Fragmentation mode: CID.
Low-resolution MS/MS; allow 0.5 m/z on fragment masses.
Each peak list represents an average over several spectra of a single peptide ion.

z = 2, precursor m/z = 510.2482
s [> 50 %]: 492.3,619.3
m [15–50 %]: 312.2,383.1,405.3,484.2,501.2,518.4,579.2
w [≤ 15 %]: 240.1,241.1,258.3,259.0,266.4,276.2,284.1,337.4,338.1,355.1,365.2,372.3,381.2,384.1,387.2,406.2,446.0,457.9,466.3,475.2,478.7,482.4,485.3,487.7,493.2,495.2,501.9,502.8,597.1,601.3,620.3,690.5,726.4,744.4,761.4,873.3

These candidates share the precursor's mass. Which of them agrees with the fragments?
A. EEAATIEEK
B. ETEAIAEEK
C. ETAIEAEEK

Option A, EEAATIEEK. b and y ions with a match: 12 for A, 5 for B and 5 for C.

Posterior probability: 99%
Annotation: 241.1 b_2-H2O, 258.3 y_2-H2O, 276.2 y_2, 312.2 b_3-H2O, 372.3 y_7-H2O^2+, 381.2 y_7^2+, 383.1 b_4-H2O, 384.1 b_4-H2O M+1, 387.2 y_3-H2O, 405.3 y_3, 406.2 y_3 M+1, 446.0 y_8^2+, 484.2 b_5-H2O, 485.3 b_5-H2O M+1, 501.2 precursor-H2O^2+, 518.4 y_4, 601.3 y_5-H2O, 619.3 y_5, 620.3 y_5 M+1, 690.5 y_6, 726.4 b_7-H2O, 761.4 y_7